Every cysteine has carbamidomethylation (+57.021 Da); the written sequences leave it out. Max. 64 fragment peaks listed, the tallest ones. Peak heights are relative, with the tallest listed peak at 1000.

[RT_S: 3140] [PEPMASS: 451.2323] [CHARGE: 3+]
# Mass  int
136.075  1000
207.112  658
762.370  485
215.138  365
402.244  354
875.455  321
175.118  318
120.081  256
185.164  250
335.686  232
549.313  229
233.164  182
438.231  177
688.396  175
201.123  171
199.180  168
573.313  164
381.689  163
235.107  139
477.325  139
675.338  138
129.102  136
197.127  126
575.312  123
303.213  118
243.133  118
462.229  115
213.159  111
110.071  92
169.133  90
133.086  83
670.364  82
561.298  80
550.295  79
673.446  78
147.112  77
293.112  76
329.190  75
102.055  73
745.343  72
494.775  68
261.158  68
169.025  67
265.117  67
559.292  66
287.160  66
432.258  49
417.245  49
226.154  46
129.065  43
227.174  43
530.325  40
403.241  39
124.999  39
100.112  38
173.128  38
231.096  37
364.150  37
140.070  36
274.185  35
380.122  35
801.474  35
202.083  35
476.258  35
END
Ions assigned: 175.118 y1 +R, 303.213 y2 +K, 432.258 y3 +E, 561.298 y4 +E, 675.338 y5 +N, 762.370 y6 +S, 381.689 y6++, 875.455 y7 +L, 438.231 y7++, 494.775 y8++ +I, 559.292 y9++ +E, 235.107 b2 +AY, 364.150 b3 +E, 745.343 y6-NH3, 550.295 y9-H2O++, 207.112 a2, 173.128 int LS-CO, 199.180 int IL-CO, 201.123 int LS, 202.083 int SN, 215.138 int EI-CO, 227.174 int IL, 243.133 int EI, 265.117 int YE-CO, 293.112 int YE, 102.055 imm E, 136.075 imm Y
Leading candidate: AYEILSNEEKR (99%)
Chemical formula: C58H94N16O21 | Matched intensity: 57% | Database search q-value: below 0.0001 | Organism: Mus musculus | Measured neutral mass: 1350.675 Da | Order not fixed by the main ion series: A1-Y2

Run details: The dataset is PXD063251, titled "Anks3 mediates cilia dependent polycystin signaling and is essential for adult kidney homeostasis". Species of origin: Mus musculus. Conditions of this sample: strain: Pkd1 flox/flox; Pax8rtTA; TetOCre; material: primary kidney cell culture; extract: anti-Anks3 immunoprecipitate, 75 kDa gel band. Proteolysis: trypsin. The instrument in this experiment was Q Exactive Plus.